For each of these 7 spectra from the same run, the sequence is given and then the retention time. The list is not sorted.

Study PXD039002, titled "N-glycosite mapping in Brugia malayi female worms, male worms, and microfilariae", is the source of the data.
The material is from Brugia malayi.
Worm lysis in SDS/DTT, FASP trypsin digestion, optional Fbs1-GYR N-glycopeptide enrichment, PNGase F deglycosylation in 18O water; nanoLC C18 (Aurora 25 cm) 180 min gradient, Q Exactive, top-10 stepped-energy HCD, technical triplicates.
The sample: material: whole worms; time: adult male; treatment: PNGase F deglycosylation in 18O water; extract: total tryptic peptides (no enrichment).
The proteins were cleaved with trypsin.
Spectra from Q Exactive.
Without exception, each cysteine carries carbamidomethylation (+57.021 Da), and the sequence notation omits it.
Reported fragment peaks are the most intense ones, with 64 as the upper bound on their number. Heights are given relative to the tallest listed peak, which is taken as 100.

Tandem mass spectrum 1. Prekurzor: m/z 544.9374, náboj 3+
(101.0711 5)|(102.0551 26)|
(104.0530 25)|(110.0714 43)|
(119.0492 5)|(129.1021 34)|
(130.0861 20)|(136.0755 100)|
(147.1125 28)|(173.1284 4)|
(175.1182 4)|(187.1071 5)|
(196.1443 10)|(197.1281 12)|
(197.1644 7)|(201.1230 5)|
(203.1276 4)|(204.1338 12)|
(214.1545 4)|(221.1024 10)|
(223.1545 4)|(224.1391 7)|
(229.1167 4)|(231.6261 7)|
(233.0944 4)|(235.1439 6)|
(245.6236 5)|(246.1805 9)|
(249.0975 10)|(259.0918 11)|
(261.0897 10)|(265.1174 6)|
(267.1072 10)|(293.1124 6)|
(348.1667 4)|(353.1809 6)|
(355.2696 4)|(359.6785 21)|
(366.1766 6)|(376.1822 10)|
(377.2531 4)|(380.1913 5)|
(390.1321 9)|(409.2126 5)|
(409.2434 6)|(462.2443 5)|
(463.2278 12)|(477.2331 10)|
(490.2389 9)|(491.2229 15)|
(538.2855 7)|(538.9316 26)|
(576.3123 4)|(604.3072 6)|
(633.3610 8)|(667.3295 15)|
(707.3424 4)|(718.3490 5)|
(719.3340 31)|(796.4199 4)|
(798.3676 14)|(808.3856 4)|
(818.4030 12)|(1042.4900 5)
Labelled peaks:
- 147.1125: y1
- 246.1805: y2
- 409.2434: y3
- 538.2855: y4
- 667.3295: y5
- 798.3676: y6
- 129.1021: y1-H2O
- 130.0861: y1-NH3
- 224.1391: b2-H2O
- 353.1809: b3-H2O
- 490.2389: b4-H2O
- 491.2229: b4-NH3
- 245.6236: b4-H2O 2+
- 604.3072: b5-NH3
- 718.3490: b6-H2O
- 719.3340: b6-NH3
- 359.6785: b6-H2O 2+
- 818.4030: b7-NH3
- 409.2126: b7-H2O 2+
- 101.0711: a1
- 214.1545: a2
- 538.9316: precursor-H2O 3+
- 201.1230: internal LD-CO
- 229.1167: internal LD
- 233.0944: internal ME-CO
- 249.0975: internal EH-H2O
- 259.0918: internal EE
- 261.0897: internal ME
- 265.1174: internal EY-CO
- 267.1072: internal EH
- 293.1124: internal EY
- 366.1766: internal HLD
- 380.1913: internal LEH
- 390.1321: internal MEE
- 102.0551: imm. E
- 104.0530: imm. M
- 110.0714: imm. H
- 136.0755: imm. Y
Peptide: QLEHLDVMEEYVK, probability 99%
Retention time: 149.7 min

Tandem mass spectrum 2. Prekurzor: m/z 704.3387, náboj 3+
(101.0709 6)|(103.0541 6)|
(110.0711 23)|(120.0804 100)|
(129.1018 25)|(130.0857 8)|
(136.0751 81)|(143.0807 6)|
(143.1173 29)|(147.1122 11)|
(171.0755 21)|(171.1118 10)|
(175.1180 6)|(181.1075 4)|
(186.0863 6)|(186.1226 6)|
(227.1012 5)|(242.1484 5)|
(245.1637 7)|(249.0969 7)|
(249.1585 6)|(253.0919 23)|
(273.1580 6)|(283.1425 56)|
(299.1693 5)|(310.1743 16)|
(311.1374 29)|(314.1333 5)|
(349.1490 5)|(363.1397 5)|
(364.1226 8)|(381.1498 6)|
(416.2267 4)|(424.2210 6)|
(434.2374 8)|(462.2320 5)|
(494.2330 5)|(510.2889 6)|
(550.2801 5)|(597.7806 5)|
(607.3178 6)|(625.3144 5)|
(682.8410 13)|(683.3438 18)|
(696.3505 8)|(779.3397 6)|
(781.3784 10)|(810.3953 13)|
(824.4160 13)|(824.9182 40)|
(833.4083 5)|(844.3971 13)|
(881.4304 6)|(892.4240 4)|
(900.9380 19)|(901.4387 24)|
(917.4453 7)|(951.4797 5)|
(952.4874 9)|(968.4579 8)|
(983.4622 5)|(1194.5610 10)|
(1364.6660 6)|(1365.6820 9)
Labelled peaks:
- 147.1122: y1
- 310.1743: y2
- 510.2889: y4
- 625.3144: y5
- 696.3505: y6
- 810.3953: y7
- 881.4304: y8
- 968.4579: y9
- 1194.5610: y11
- 597.7806: y11 2+
- 844.3971: y15 2+
- 900.9380: y16 2+
- 311.1374: b2
- 424.2210: b3
- 917.4453: b7
- 129.1018: y1-H2O
- 130.0857: y1-NH3
- 779.3397: y14-NH3 2+
- 283.1425: a2
- 186.0863: internal AN
- 227.1012: internal PE
- 242.1484: internal LQ
- 253.0919: internal HD
- 314.1333: internal PES
- 381.1498: internal QHD
- 494.2330: internal LQHD
- 101.0709: imm. Q
- 110.0711: imm. H
- 120.0804: imm. F
- 136.0751: imm. Y
- 901.4387: y16 2+ isotope
Peptide: FYILQHDPESANADSIYK, probability 99%
Retention time: 149.8 min

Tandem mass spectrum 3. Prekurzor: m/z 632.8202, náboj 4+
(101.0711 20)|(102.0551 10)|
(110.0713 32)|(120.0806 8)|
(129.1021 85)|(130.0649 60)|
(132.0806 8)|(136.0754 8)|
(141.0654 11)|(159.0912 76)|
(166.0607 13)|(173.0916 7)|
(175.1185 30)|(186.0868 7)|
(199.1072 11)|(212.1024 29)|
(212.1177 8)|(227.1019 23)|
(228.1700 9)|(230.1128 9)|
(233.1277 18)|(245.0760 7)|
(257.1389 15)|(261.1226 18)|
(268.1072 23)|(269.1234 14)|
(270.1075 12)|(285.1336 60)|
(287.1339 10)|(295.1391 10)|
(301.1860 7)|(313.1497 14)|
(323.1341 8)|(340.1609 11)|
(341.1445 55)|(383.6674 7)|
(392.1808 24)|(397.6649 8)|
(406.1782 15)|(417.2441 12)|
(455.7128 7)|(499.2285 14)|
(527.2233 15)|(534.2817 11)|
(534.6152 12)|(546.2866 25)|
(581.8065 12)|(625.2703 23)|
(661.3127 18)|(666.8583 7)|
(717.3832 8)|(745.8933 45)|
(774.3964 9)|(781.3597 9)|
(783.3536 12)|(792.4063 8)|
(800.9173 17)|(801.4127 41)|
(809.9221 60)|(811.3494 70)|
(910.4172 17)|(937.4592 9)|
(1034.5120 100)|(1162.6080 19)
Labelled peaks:
- 175.1185: y1
- 417.2441: y3
- 546.2866: y4
- 661.3127: y5
- 774.3964: y6
- 937.4592: y7
- 1034.5120: y8
- 1162.6080: y9
- 581.8065: y9 2+
- 666.8583: y11 2+
- 717.3832: y12 2+
- 745.8933: y13 2+
- 809.9221: y14 2+
- 285.1336: b2
- 625.2703: b5
- 811.3494: b6
- 406.1782: b6 2+
- 910.4172: b7
- 455.7128: b7 2+
- 287.1339: y2-NH3
- 800.9173: y14-H2O 2+
- 801.4127: y14-NH3 2+
- 397.6649: b6-NH3 2+
- 257.1389: a2
- 783.3536: a6
- 173.0916: internal TA
- 186.0868: internal QG
- 199.1072: internal PE-CO
- 212.1024: internal GTA-H2O
- 227.1019: internal PE
- 228.1700: internal VK
- 230.1128: internal GTA
- 233.1277: internal PY-CO
- 245.0760: internal DE
- 261.1226: internal PY
- 323.1341: internal PEN-H2O
- 341.1445: internal PEN
- 392.1808: internal YID
- 527.2233: internal PENW
- 101.0711: imm. Q
- 102.0551: imm. E
- 110.0713: imm. H
- 120.0806: imm. F
- 136.0754: imm. Y
- 159.0912: imm. W
Peptide: FHPENWVQGTAVKPYIDELER, probability 99%
Retention time: 162.7 min

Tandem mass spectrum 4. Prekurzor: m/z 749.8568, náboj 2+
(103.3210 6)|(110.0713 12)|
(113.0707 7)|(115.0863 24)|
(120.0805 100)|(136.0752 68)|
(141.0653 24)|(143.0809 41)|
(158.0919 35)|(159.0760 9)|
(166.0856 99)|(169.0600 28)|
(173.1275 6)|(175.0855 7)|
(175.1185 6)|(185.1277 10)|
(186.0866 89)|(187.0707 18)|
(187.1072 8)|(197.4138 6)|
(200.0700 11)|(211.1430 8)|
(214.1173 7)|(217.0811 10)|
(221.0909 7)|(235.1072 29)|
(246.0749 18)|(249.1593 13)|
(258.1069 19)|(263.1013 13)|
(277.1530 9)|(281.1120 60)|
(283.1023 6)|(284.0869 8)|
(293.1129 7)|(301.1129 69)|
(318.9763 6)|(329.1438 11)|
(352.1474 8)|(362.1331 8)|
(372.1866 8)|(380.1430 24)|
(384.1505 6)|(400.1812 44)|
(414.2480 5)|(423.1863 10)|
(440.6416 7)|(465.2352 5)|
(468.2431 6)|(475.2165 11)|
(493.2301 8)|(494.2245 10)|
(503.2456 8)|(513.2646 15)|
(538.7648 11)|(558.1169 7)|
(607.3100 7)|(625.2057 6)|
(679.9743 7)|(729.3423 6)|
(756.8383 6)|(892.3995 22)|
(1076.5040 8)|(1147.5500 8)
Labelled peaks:
- 166.0856: y1
- 281.1120: y2
- 352.1474: y3
- 423.1863: y4
- 494.2245: y5
- 607.3100: y6
- 186.0866: b2
- 301.1129: b3
- 400.1812: b4
- 513.2646: b5
- 729.3423: b7
- 892.3995: b8
- 1147.5500: b11
- 263.1013: y2-H2O
- 169.0600: b2-NH3
- 283.1023: b3-H2O
- 284.0869: b3-NH3
- 158.0919: a2
- 372.1866: a4
- 115.0863: internal AA-CO
- 143.0809: internal AA
- 159.0760: internal AD-CO
- 185.1277: internal LA
- 187.0707: internal AD
- 214.1173: internal AAA
- 217.0811: internal SE
- 249.1593: internal YL-CO
- 258.1069: internal AAD
- 277.1530: internal YL
- 293.1129: internal EY
- 329.1438: internal AAAD
- 362.1331: internal SEY-H2O
- 380.1430: internal SEY
- 493.2301: internal ISEY
- 120.0805: imm. F
- 136.0752: imm. Y
Peptide: NADVISEYLAAADF, probability 99%
Retention time: 156.4 min

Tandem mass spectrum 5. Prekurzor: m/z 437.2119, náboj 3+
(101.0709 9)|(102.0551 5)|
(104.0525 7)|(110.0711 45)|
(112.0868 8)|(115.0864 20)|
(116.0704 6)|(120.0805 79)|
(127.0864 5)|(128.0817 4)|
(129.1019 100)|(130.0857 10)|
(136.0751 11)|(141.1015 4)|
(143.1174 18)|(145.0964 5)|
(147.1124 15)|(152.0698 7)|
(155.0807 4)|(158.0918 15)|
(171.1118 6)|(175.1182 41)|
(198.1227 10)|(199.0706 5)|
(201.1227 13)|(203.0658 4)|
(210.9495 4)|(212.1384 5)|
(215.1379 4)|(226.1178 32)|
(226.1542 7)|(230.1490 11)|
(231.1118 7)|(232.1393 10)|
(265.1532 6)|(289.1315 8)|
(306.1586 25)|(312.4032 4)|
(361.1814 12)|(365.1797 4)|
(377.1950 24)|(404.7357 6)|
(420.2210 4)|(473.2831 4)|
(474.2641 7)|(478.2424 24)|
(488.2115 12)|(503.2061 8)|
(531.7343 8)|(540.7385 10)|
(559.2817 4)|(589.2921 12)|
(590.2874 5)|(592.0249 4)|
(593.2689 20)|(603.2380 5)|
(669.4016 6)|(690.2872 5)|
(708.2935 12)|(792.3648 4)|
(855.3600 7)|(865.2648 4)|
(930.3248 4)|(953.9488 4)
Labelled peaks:
- 175.1182: y1
- 306.1586: y2
- 377.1950: y3
- 478.2424: y4
- 593.2689: y5
- 708.2935: y6
- 855.3600: y7
- 540.7385: y9 2+
- 230.1490: b2
- 158.0918: y1-NH3
- 289.1315: y2-NH3
- 231.1118: y4-NH3 2+
- 690.2872: y6-H2O
- 531.7343: y9-H2O 2+
- 212.1384: b2-H2O
- 488.2115: internal PQFD
- 603.2380: internal PQFDD
- 101.0709: imm. Q
- 104.0525: imm. M
- 112.0868: imm. R-NH3
- 120.0805: imm. F
Peptide: TKPQFDDTAMR, probability 98%
Retention time: 130.4 min

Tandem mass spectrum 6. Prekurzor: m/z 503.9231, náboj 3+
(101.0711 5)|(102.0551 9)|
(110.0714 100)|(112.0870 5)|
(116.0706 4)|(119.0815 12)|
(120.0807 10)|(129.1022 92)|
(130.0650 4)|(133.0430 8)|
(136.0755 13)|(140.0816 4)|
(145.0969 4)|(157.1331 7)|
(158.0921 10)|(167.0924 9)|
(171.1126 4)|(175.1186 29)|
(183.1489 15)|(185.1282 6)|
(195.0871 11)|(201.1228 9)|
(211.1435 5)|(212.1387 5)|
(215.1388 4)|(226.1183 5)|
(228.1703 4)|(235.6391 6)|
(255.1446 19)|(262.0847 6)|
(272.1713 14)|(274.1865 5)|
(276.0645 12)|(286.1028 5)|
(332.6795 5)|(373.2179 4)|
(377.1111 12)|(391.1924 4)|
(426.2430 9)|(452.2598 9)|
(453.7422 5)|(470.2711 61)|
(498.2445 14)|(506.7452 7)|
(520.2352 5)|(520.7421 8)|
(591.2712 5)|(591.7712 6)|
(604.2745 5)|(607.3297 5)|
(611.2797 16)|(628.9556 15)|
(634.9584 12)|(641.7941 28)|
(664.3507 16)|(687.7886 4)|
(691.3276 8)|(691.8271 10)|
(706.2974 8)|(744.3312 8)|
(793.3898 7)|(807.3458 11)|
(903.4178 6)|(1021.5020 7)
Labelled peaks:
- 175.1186: y1
- 272.1713: y2
- 373.2179: y3
- 470.2711: y4
- 235.6391: y4 2+
- 607.3297: y5
- 664.3507: y6
- 332.6795: y6 2+
- 793.3898: y7
- 453.7422: y8 2+
- 1021.5020: y9
- 591.2712: y10 2+
- 641.7941: y11 2+
- 691.3276: y12 2+
- 228.1703: b2
- 604.2745: b5
- 903.4178: b8
- 520.7421: b9 2+
- 158.0921: y1-NH3
- 255.1446: y2-NH3
- 452.2598: y4-H2O
- 211.1435: b2-NH3
- 611.2797: b11-NH3 2+
- 498.2445: precursor-NH3 3+
- 167.0924: internal GH-CO
- 195.0871: internal GH
- 201.1228: internal VT
- 262.0847: internal TC
- 276.0645: internal CD
- 377.1111: internal TCD
- 102.0551: imm. E
- 110.0714: imm. H
- 112.0870: imm. R-NH3
- 133.0430: imm. C(cam)
- 591.7712: y10 2+ isotope
- 691.8271: y12 2+ isotope
Peptide: KVTCDLEGHPTPR, probability 99%
Likely interfering peptide: IATDKLEEATHTADESER (4+, m/z 504.74): b2 185.1282, y3 391.1924, y4 520.2352, y6 706.2974, y7 807.3458
Retention time: 142.1 min

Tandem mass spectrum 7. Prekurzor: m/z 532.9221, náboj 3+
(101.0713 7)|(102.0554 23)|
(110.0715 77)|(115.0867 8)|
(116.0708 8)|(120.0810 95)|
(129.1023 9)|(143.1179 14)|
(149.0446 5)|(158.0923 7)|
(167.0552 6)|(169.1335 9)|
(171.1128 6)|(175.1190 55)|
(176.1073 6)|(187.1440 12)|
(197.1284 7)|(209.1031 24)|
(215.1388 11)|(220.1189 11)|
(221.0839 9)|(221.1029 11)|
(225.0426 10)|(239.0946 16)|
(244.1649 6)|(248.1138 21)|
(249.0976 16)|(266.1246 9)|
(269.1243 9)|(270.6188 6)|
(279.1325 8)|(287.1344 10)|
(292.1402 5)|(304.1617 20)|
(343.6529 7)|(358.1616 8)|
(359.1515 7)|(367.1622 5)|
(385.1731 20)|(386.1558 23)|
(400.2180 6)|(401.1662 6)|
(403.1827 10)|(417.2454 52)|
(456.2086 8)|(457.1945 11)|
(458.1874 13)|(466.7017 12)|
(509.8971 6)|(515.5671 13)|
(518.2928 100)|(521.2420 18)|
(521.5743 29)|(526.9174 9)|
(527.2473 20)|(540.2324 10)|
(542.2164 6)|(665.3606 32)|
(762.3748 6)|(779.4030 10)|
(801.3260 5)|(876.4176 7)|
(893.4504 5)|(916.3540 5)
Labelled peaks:
- 175.1190: y1
- 304.1617: y2
- 417.2454: y3
- 518.2928: y4
- 665.3606: y5
- 779.4030: y6
- 893.4504: y7
- 266.1246: b2
- 403.1827: b3
- 466.7017: b8 2+
- 540.2324: b9 2+
- 158.0923: y1-NH3
- 287.1344: y2-NH3
- 400.2180: y3-NH3
- 762.3748: y6-NH3
- 876.4176: y7-NH3
- 248.1138: b2-H2O
- 249.0976: b2-NH3
- 385.1731: b3-H2O
- 386.1558: b3-NH3
- 456.2086: b4-H2O
- 457.1945: b4-NH3
- 279.1325: b5-H2O 2+
- 343.6529: b6-H2O 2+
- 801.3260: b7-NH3
- 401.1662: b7-NH3 2+
- 458.1874: b8-NH3 2+
- 101.0713: a1
- 526.9174: precursor-H2O 3+
- 527.2473: precursor-NH3 3+
- 187.1440: internal TL-CO
- 197.1284: internal TL-H2O
- 209.1031: internal HA
- 215.1388: internal TL
- 102.0554: imm. E
- 110.0715: imm. H
- 120.0810: imm. F
Peptide: QHHATENNFTLER, probability 99%
Retention time: 147.3 min